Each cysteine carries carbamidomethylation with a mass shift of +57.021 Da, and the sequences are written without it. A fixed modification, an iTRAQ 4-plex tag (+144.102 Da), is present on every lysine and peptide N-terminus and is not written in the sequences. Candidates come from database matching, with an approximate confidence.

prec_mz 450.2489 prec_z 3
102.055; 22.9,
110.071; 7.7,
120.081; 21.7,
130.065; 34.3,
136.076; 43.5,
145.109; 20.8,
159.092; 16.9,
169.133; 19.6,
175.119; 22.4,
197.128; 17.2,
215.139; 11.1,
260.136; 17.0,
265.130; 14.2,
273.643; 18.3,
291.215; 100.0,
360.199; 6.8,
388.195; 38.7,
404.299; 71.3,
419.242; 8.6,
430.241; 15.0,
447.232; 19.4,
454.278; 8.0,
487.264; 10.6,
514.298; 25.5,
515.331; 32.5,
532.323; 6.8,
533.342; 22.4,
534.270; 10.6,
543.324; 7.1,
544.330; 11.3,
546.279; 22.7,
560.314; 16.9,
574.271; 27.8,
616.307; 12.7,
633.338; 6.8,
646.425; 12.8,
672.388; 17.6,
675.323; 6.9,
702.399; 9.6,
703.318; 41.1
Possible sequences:
1. DQWELELK - confident
Chemical formula: C56[13C]6H97N13[15N]2O18
Monoisotopic mass: 1347.7278 Da
Cleavages seen: 7 of 7
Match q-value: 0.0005
Protein match: Dynein axonemal heavy chain 8 (Dnah8, Q91XQ0)
Position in protein: 3650-3657
Observed mass: 1347.725 Da
Matched peaks:
291.215 → y1
404.299 → y2
703.318 → b4
388.195 → b2
515.331 → y3-18
574.271 → b3
102.055 → imm. E
546.279 → a3
533.342 → y3
145.109 → intact tag
260.136 → b1
159.092 → imm. W
646.425 → y4
675.323 → a4
360.199 → a2

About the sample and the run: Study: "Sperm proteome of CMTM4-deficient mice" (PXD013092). Sample from Mus musculus. Sample details: material: sperm; itraq mix: Cmtm4 knockout and wild type. Digestion: trypsin. Instrument used: Q Exactive.